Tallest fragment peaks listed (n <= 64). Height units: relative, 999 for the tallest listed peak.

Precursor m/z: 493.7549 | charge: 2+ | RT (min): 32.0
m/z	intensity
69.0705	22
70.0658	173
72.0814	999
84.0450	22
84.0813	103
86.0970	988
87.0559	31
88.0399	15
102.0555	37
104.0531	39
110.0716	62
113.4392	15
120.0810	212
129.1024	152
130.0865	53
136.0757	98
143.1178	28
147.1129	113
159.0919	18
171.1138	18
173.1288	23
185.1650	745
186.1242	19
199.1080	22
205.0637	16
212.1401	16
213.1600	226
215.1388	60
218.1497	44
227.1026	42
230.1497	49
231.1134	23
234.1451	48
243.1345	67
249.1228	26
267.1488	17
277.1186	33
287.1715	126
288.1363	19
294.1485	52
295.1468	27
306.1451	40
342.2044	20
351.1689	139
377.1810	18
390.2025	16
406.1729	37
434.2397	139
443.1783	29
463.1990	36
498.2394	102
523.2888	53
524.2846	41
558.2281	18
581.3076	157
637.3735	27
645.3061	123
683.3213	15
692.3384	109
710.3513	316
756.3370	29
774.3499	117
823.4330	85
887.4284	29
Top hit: VLEFFGM[Oxidation]K (confident)
Calculated monoisotopic mass: 985.4943 Da
Share of listed intensity explained: 82%
Protein: Protein disulfide-isomerase (M513_06612, A0A085N2H7)
Organism: Trichuris suis
Order not fixed by the main ion series: none
Peak assignments: 147.1129 y1 | 294.1485 y2 | 351.1689 y3 | 498.2394 y4 | 645.3061 y5 | 774.3499 y6 | 887.4284 y7 | 213.1600 b2 | 342.2044 b3 | 129.1024 y1-H2O | 130.0865 y1-NH3 | 230.1497 y2-CH4SO | 277.1186 y2-NH3 | 287.1715 y3-CH4SO | 434.2397 y4-CH4SO | 581.3076 y5-CH4SO | 710.3513 y6-CH4SO | 756.3370 y6-H2O | 823.4330 y7-CH4SO | 185.1650 a2 | 205.0637 int GM[Oxidation] | 215.1388 int LE-CO | 243.1345 int LE | 267.1488 int FF-CO | 295.1468 int FF | 390.2025 int LEF | 72.0814 imm(V) | 84.0450 imm(E-H2O) | 84.0813 imm(K-NH3) | 86.0970 imm(L/I) | 102.0555 imm(E) | 104.0531 imm(M) | 120.0810 imm(F)

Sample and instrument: Sample from Trichuris suis. Cleavage enzyme: trypsin. Note that the instrument was Q Exactive.